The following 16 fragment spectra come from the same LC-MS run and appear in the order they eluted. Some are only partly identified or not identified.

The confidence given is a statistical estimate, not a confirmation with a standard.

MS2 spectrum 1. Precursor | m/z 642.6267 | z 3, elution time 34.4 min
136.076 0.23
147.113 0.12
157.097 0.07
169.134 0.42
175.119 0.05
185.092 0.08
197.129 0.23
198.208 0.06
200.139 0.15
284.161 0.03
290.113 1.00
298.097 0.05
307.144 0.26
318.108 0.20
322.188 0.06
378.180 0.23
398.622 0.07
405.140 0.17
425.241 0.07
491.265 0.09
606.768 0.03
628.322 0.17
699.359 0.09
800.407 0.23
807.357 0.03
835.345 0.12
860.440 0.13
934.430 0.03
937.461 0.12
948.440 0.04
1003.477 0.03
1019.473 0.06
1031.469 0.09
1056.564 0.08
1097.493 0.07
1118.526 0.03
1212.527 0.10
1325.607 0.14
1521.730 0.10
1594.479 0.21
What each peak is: 136.08 is Y immonium; 147.11 is y1; 157.10 is int SP-CO; 169.13 is int PV-CO; 185.09 is int SP; 197.13 is int PV; 284.16 is int SPV; 290.11 is a3; 298.10 is int C(cam)H; 307.14 is y2; 318.11 is b3; 322.19 is int AHI; 378.18 is y3; 405.14 is b4; 425.24 is int PVLD; 491.27 is y4; 606.77 is y10^2+; 628.32 is y5; 699.36 is y6; 800.41 is y7; 937.46 is y8; 1097.49 is y9; 1212.53 is y10; 1325.61 is y11; 1521.73 is y13
Candidates: {"N(-nh3)GYSPVLDC(cam)HTAHIAC(cam)K": "more likely than not, 70%"}
Precursor neutral mass: 1924.858 Da

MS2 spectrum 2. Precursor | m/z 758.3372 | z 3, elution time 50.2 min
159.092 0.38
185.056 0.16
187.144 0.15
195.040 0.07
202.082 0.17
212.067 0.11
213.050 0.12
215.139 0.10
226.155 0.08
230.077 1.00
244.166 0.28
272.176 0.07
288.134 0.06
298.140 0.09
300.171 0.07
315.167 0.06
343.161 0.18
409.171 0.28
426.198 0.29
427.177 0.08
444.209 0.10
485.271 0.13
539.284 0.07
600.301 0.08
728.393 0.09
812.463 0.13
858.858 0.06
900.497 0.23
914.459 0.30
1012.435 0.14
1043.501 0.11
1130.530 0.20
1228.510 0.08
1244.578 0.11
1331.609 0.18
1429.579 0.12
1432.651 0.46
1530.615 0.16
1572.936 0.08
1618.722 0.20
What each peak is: 159.09 is W immonium; 187.14 is int LT-CO; 202.08 is a2; 212.07 is b2-H2O; 213.05 is b2-NH3; 215.14 is int LT; 226.16 is y2-H2O; 230.08 is b2; 244.17 is y2; 272.18 is int LW-CO; 288.13 is int WT; 300.17 is int LW; 315.17 is a3; 343.16 is b3; 426.20 is b4-H2O; 444.21 is b4; 485.27 is y5-H3PO4; 539.28 is b5-H2O; 600.30 is y6-H3PO4; 728.39 is y7-H3PO4; 858.86 is y15^2+; 914.46 is y9-H3PO4; 1012.44 is y9; 1043.50 is y10-H3PO4; 1130.53 is y11-H3PO4; 1228.51 is y11; 1244.58 is y12-H3PO4; 1331.61 is y13-H3PO4; 1429.58 is y13; 1432.65 is y14-H3PO4; 1618.72 is y15-H3PO4
Candidates: {"DNLTLWTSNSEGEKDTAS(ph)PK": "highly likely, 90%"}
PTMs: phosphorylation on S18; Chemical formula: C92H146N25O40P; Precursor mass error: +0.1 ppm; Source protein: 14-3-3 epsilon 2 (Q95W36); Protein positions: 226-245; Precursor neutral mass: 2271.990 Da; Order not shown by the fragments: D1-N2, W6-T7, S8-N9, S10-E11, G12-S18, P19-K20

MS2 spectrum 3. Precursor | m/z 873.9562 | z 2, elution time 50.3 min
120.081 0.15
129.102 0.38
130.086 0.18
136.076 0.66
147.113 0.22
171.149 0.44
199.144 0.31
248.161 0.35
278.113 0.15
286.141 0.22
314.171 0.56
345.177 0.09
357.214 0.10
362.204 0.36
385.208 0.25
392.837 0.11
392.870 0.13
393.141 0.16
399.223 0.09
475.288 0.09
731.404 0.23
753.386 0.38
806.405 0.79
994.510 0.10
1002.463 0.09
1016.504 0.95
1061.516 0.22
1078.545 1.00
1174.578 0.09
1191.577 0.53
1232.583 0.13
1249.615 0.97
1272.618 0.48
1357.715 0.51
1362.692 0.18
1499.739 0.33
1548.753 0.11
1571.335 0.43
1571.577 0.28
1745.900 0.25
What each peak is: 129.10 is y1-H2O; 130.09 is y1-NH3; 147.11 is y1; 171.15 is a2; 199.14 is b2; 248.16 is y2; 286.14 is int VDA; 314.17 is b3; 345.18 is y3-NH3; 357.21 is a4; 362.20 is y3; 385.21 is b4; 399.22 is int VDAL; 475.29 is y4; 731.40 is y8; 1016.50 is b10; 1061.52 is y11-NH3; 1078.55 is y11; 1174.58 is y12-H2O; 1232.58 is y13-NH3; 1249.62 is y13; 1272.62 is b14; 1362.69 is y14; 1499.74 is b16; 1548.75 is y16
Candidates: {"VVDALGNPIDGAGAINTK with a sodium ion in place of a proton (+21.982 Da) (unlocalised)": "highly likely, 90%"}
Source protein: ATP synthase subunit alpha (G4VLJ0); Protein positions: 142-159; Precursor neutral mass: 1745.898 Da

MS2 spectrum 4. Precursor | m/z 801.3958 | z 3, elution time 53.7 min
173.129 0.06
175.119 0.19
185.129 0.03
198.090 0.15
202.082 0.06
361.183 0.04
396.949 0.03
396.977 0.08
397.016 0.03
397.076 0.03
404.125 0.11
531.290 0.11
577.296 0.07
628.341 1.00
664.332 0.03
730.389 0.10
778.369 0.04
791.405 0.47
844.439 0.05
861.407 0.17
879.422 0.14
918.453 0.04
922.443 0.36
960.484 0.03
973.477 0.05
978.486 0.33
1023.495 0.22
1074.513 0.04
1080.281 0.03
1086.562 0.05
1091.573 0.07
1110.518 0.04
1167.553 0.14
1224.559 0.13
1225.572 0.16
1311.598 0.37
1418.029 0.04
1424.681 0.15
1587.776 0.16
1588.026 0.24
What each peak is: 175.12 is y1; 185.13 is int IA; 202.08 is int SN; 361.18 is y3; 531.29 is y5; 577.30 is b4; 628.34 is y6; 664.33 is b5; 778.37 is b6; 791.41 is y7; 861.41 is b7-H2O; 879.42 is b7; 922.44 is y8; 960.48 is b8-H2O; 978.49 is b8; 1023.50 is y9; 1091.57 is b9; 1110.52 is y10; 1167.55 is y11; 1224.56 is y12; 1225.57 is y12 iso1; 1311.60 is y13; 1424.68 is y14
Candidates: {"(cam)-KDLYSNTVLSGGSTMYPGIADR": "more likely than not, 70%"}
Precursor neutral mass: 2401.166 Da

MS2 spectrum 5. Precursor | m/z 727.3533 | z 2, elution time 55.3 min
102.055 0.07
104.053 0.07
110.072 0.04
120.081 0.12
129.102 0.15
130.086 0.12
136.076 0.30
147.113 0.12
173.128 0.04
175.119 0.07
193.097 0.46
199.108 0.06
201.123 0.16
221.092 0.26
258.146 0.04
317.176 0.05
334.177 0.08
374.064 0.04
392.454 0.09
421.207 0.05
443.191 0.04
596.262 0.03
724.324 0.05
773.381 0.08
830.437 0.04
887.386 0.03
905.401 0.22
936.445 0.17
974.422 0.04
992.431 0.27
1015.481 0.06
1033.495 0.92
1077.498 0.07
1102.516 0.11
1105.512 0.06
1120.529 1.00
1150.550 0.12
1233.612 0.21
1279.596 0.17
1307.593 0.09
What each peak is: 120.08 is F immonium; 129.10 is y1-H2O; 130.09 is y1-NH3; 136.08 is Y immonium; 147.11 is y1; 173.13 is int IS-CO; 193.10 is a2; 201.12 is int IS; 221.09 is b2; 334.18 is b3; 421.21 is b4; 773.38 is y6; 936.45 is y7; 1015.48 is y8-H2O; 1033.50 is y8; 1102.52 is y9-H2O; 1120.53 is y9; 1233.61 is y10; 1279.60 is a11; 1307.59 is b11
Candidates: {"GYISPYFLNTEK with a sodium ion in place of a proton (+21.982 Da) (unlocalised)": "highly likely, 90%"}
Precursor neutral mass: 1452.692 Da

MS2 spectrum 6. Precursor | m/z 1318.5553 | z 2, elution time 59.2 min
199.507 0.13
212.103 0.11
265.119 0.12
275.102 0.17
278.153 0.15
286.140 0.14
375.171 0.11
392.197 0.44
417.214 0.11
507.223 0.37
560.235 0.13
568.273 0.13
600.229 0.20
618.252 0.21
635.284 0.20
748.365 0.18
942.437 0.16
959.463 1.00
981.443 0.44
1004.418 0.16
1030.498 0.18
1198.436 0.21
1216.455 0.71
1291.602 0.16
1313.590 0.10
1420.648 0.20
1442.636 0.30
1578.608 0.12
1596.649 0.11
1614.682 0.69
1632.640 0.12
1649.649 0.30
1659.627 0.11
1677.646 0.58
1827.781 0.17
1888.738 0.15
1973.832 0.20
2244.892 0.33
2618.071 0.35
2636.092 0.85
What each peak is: 212.10 is int PN; 265.12 is a2; 275.10 is b2-H2O; 278.15 is y2; 286.14 is int GLD; 375.17 is y3-NH3; 392.20 is y3; 507.22 is y4; 560.24 is b5-H2O; 568.27 is int PNIQD; 618.25 is y5-NH3; 635.28 is y5; 748.37 is y6; 942.44 is y8-NH3; 959.46 is y8; 1004.42 is b9-H2O; 1030.50 is y9; 1198.44 is b11-H2O; 1216.46 is b11; 1291.60 is y12; 1420.65 is y13; 1614.68 is y15; 1649.65 is a16; 1659.63 is b16-H2O; 1677.65 is b16; 1827.78 is y17; 1888.74 is b18; 2244.89 is b21; 2636.09 is p
Candidates: {"EYGLDAC(cam)NVGDEGGFAPNIQDNMK + a sodium ion in place of a proton (+21.982 Da) (site open)": "about even, 40%"}
Precursor neutral mass: 2635.096 Da

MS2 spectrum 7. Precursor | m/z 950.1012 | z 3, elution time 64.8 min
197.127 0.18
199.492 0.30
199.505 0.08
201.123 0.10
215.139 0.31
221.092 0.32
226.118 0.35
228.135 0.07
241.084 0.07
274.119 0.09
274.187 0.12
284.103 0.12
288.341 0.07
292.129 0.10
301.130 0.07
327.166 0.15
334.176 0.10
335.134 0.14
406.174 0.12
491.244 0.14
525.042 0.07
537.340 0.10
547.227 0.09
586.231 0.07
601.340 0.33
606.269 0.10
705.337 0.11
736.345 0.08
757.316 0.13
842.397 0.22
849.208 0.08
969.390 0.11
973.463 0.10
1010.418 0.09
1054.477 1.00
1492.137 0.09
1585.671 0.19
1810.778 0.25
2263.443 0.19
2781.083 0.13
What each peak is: 221.09 is b2; 292.13 is int YGA; 327.17 is int PQT; 334.18 is b3; 335.13 is int NYG; 406.17 is int NYGA; 491.24 is y4; 606.27 is y5; 705.34 is y6; 757.32 is int PQTWED; 842.40 is y7; 1054.48 is y9; 1585.67 is y13; 1810.78 is y15
Candidates: {"GYIWNYGALPQTWEDPN(deam)HVDENTK": "highly likely, 90%"}
PTMs: deamidation on N17; Chemical formula: C129H178N32O42; Precursor mass error: +1.4 ppm; Source protein: Inorganic pyrophosphatase (A0A3Q0KVG2); Protein positions: 106-129; Precursor neutral mass: 2847.282 Da; Order not shown by the fragments: G1-Y2, W4-L9, P10-Q11, T12-D15, P16-N17, E21-K24

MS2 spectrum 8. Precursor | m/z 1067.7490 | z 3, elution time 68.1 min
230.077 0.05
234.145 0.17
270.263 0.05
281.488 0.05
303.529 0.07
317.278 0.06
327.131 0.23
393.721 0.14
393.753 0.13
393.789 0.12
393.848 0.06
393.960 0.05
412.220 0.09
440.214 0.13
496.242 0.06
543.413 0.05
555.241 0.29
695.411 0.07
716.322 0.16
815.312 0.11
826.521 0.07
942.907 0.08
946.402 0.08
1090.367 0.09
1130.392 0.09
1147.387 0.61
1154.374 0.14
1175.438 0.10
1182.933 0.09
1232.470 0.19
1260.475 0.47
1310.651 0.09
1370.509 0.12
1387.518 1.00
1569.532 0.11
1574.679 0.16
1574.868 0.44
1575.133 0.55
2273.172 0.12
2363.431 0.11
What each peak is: 230.08 is int DN; 234.15 is y2; 327.13 is int PDN; 440.21 is int IPDN; 496.24 is y4; 555.24 is int PDNLD; 716.32 is y6; 815.31 is b6; 1090.37 is b8; 1147.39 is b9; 1175.44 is y10; 1232.47 is a10; 1260.48 is b10; 1370.51 is y12-NH3; 1387.52 is y12
Candidates: {"(cam)-GWFDHDC(cam)DGIPDNLDPDDDNDGYFDSK": "less likely, 30%", "GWFDH(cam)DC(cam)DGIPDNLDPDDDNDGYFDSK": "less likely, 5%"}
The fragments leave the site open.
Precursor neutral mass: 3200.225 Da

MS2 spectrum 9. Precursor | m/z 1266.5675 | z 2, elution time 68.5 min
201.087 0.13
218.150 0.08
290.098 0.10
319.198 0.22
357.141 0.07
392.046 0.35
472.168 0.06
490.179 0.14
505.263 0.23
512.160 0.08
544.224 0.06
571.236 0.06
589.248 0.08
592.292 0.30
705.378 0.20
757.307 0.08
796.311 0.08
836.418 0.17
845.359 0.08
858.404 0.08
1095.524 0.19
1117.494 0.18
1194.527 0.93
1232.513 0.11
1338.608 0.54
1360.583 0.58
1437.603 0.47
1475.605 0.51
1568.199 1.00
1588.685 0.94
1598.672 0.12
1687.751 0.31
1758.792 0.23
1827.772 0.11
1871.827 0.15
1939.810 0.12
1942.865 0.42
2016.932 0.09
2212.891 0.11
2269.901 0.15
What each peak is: 201.09 is b2; 218.15 is y2; 290.10 is int SSD; 319.20 is y3; 357.14 is b4-H2O; 472.17 is b5-H2O; 490.18 is b5; 505.26 is y5; 571.24 is b6-H2O; 589.25 is b6; 592.29 is y6; 705.38 is y7; 757.31 is b8-NH3; 836.42 is y8; 845.36 is b9; 1095.52 is y10; 1232.51 is y11; 1360.58 is y13; 1437.60 is b15; 1475.61 is y14; 1588.69 is y15; 1687.75 is y16; 1758.79 is y17; 1827.77 is b18
Candidates: {"AESSDVANAVLDGADC(cam)VMLSGETAK + a sodium ion in place of a proton (+21.982 Da) (site open)": "highly likely, 90%"}
Source protein: Pyruvate kinase (A0A3Q0KH21); Protein positions: 355-379; Precursor neutral mass: 2531.120 Da

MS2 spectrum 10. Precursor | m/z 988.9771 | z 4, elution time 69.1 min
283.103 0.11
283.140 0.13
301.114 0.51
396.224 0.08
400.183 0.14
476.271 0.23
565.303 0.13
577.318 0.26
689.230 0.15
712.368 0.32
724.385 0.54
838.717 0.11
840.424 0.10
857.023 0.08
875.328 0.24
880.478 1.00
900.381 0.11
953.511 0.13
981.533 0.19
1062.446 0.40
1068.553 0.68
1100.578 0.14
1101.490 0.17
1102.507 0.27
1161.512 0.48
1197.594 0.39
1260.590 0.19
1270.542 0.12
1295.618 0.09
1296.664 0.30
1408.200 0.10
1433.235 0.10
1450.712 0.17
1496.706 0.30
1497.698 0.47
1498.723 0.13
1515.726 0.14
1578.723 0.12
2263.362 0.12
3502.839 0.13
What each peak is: 283.14 is int PAN; 396.22 is int PANI; 400.18 is b10^3+; 476.27 is y4; 577.32 is y5; 724.39 is y6; 880.48 is y8; 981.53 is y9; 1068.55 is y10; 1101.49 is b9; 1197.59 is y11; 1296.66 is y12; 1496.71 is b13; 1497.70 is b13 iso1
Candidates: {"LISVHC(triox)ERDPANIPWDKDGAEYVVESTGVFTTIDK": "less likely, 35%"}
Precursor neutral mass: 3951.879 Da

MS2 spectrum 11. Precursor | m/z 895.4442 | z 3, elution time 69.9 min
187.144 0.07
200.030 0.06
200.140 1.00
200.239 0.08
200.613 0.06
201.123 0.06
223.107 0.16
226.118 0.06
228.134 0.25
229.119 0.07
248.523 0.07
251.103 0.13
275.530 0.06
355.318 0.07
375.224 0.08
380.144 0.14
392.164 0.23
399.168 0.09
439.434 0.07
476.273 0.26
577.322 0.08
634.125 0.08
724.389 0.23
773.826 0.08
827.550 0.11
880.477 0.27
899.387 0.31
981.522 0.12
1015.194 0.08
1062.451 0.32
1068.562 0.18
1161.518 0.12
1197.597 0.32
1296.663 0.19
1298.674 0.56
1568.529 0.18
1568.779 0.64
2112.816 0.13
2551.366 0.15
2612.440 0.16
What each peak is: 200.14 is a2; 201.12 is int VE-CO; 228.13 is b2; 229.12 is int VE; 375.22 is y3; 399.17 is int PWD; 476.27 is y4; 577.32 is y5; 724.39 is y6; 880.48 is y8; 981.52 is y9; 1068.56 is y10; 1197.60 is y11; 1296.66 is y12
Candidates: {"NIPWDKDGAEYVVESTGVFTTIDK": "highly likely, 90%"}
PTMs: none; Chemical formula: C121H182N28O41; Precursor mass error: +3.4 ppm; Precursor neutral mass: 2683.311 Da; Termini: one end was not made by the enzyme; Order not shown by the fragments: N1-I2, P3-V12, G17-V18, I22-K24

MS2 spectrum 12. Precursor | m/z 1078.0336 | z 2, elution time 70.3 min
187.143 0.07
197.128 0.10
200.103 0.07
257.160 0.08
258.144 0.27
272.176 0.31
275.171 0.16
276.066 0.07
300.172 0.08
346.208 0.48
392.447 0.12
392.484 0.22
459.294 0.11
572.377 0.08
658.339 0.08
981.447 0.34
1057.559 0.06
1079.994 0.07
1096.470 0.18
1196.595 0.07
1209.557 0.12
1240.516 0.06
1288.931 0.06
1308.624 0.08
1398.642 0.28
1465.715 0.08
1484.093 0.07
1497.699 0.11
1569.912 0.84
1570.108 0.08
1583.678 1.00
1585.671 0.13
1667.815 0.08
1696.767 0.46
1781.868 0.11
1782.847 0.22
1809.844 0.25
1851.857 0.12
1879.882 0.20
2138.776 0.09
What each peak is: 187.14 is a2; 197.13 is b2-H2O; 200.10 is int AQ; 257.16 is y2-H2O; 258.14 is y2-NH3; 275.17 is y2; 276.07 is int C(cam)D; 346.21 is y3; 459.29 is y4; 572.38 is y5; 658.34 is b7; 981.45 is b10; 1096.47 is b11; 1209.56 is b12; 1308.62 is b13; 1398.64 is y12; 1497.70 is y13; 1583.68 is b15; 1667.82 is y15; 1696.77 is b16; 1809.84 is b17
Candidates: {"ITESGGLVSDDIVC(cam)DLIAQK, carrying a sodium ion in place of a proton (+21.982 Da) at an undetermined site": "highly likely, 90%"}
Source protein: Adenylate kinase 2 (Smp_061940, A0A3Q0KGQ7); Protein positions: 71-90; Precursor neutral mass: 2154.053 Da

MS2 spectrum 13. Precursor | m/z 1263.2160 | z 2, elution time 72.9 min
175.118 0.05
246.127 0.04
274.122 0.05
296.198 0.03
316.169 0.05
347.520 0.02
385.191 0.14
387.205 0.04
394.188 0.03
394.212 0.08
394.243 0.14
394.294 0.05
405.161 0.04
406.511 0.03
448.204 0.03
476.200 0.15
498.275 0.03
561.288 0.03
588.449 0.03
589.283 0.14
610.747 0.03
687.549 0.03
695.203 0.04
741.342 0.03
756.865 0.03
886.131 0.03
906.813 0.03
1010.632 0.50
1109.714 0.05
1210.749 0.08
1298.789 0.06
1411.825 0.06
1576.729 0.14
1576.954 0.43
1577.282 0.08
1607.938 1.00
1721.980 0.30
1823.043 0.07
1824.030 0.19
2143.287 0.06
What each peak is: 175.12 is y1; 246.13 is int IC(cam)-CO; 274.12 is int IC(cam); 316.17 is b3; 387.21 is int IC(cam)I; 405.16 is int MIC(cam); 448.20 is a4; 476.20 is b4; 561.29 is a5; 589.28 is b5; 1010.63 is y9; 1109.71 is y10; 1210.75 is y11; 1411.83 is y13; 1607.94 is y15; 1721.98 is y16; 1823.04 is y17
Candidates: {"AMIC(cam)IITNPVNSTVPIAAEILKR picked at isotope +1": "highly likely, 90%"}
PTMs: carbamidomethylation on C4; Chemical formula: C111H194N30O32S2; Precursor neutral mass: 2524.417 Da (M+1 peak); Order not shown by the fragments: A1-I3, P9-V10, N11-S12, P15-K22

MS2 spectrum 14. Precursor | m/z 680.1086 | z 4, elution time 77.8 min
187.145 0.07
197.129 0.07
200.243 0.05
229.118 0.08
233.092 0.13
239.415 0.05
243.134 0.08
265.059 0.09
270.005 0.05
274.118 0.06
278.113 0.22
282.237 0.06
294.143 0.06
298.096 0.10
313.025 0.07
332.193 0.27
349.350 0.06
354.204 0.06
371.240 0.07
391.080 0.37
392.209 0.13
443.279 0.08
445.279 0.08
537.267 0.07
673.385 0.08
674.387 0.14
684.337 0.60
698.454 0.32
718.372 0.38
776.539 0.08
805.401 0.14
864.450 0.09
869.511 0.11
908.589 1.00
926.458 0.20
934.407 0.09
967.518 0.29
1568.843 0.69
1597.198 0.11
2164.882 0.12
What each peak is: 278.11 is b2; 332.19 is y3; 445.28 is y4; 718.37 is y7; 805.40 is y8; 864.45 is b15^2+
Candidates: {"YNIC(cam)HLSTGDILRAIIASGSELGQK picked at isotope +1": "highly likely, 90%"}
PTMs: carbamidomethylation on C4; Chemical formula: C117H194N34O38S; Source protein: Adenylate kinase 2 (Smp_061940, A0A3Q0KGQ7); Protein positions: 43-67; Precursor neutral mass: 2716.405 Da (M+1 peak); Order not shown by the fragments: Y1-N2, I3-I15, I16-A17, G19-E21, G23-K25

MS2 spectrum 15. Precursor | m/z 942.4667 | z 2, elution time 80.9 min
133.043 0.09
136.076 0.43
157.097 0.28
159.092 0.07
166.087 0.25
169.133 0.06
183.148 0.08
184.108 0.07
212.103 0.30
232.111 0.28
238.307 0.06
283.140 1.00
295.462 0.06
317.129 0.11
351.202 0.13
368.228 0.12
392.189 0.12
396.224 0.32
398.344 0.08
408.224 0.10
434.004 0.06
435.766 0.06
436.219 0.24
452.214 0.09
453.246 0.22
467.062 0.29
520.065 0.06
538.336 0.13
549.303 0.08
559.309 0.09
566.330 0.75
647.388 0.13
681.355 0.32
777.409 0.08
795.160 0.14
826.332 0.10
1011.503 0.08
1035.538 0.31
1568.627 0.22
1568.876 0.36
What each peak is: 133.04 is C(cam) immonium; 136.08 is Y immonium; 157.10 is int VG; 166.09 is y1; 184.11 is a2; 212.10 is b2; 283.14 is b3; 317.13 is int C(cam)VG; 368.23 is a4; 396.22 is b4; 436.22 is b5-NH3; 453.25 is b5; 538.34 is a6; 549.30 is b6-NH3; 566.33 is b6; 681.36 is b7; 777.41 is b8-NH3; 1035.54 is b11-H2O
Candidates: {"PNAIGIDLGTTYSC(cam)VGVF": "highly likely, 90%"}
PTMs: carbamidomethylation on C14; Chemical formula: C84H130N20O27S; Precursor mass error: +2.8 ppm; Precursor neutral mass: 1882.919 Da; Termini: one end was not made by the enzyme; Order not shown by the fragments: P1-N2, L8-V17

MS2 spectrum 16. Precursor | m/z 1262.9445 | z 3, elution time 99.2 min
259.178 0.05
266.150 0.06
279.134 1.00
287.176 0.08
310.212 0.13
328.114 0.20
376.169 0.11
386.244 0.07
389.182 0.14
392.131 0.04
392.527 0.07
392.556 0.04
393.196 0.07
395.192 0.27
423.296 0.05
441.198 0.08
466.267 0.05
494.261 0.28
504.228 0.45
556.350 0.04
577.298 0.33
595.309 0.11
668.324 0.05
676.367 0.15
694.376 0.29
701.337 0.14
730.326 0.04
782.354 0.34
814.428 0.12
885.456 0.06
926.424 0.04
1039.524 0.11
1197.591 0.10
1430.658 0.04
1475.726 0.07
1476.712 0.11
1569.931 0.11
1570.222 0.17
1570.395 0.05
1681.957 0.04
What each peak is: 266.15 is int PPA; 279.13 is y2; 310.21 is int PVI; 328.11 is int PDD; 376.17 is int PFM; 389.18 is y3-H2O; 392.13 is b3; 395.19 is int PPAE; 423.30 is int PVII; 441.20 is int PDDI; 494.26 is int PPAEV; 504.23 is int PFMQ; 595.31 is int PPAEVT; 668.32 is int PDDIIN; 701.34 is b6; 782.35 is y6; 814.43 is b7; 885.46 is b8; 1430.66 is b13; 1475.73 is y13
Candidates: {"MMEPVIIATEADEITPDDIINPPAEVTVPFMQPY": "about even, 60%"}
Precursor neutral mass: 3785.812 Da

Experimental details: The material is from Schistosoma mansoni. The digestion used trypsin.